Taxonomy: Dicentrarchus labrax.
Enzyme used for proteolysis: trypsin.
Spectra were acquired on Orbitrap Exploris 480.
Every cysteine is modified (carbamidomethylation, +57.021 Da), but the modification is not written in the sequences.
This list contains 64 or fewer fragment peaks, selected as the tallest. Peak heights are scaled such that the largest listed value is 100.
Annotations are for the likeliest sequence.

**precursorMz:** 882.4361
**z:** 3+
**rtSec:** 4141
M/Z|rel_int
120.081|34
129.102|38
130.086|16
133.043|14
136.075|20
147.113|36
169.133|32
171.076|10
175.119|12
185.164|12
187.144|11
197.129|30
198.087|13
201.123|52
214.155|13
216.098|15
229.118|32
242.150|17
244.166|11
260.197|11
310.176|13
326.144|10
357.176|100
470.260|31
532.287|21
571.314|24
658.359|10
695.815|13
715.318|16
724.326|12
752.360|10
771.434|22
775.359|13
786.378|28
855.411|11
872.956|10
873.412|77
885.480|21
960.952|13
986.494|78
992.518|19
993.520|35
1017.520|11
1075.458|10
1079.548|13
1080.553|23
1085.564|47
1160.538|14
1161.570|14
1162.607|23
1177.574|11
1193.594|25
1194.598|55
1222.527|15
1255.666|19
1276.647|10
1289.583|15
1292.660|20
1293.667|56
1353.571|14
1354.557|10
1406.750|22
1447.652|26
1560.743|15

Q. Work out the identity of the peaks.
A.
147.113,y1 +K
310.176,y2 +Y
786.378,y6
873.412,y7 +S
986.494,y8 +L
1085.564,y9 +V
1255.666,y11 +GL
571.314,b5
658.359,b6 +S
771.434,b7 +L
885.480,b8 +N
1160.538,b10 +CD
1289.583,b11 +E
695.815,b12^2 +T
1447.652,b13 +G
724.326,b13^2
1560.743,b14 +L
129.102,y1-H2O
130.086,y1-NH3
855.411,y7-H2O
120.081,b2-NH3^2
715.318,b13-H2O^2
133.043,immonium C(cam)
136.075,immonium Y

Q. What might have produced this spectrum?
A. VRESVSLNCDETGLVLSSQNFYK
Estimated confidence: confident, 99%
Not ruled out: none
Further peaks fit a co-eluting peptide: DIQIVNSPYSIHFTK, 2+, precursor 881.46. Ions: b2 229.118, b3 357.176, b4 470.260, y4 532.287, y8 992.518, y9 1079.548, y10 1193.594, y11 1292.660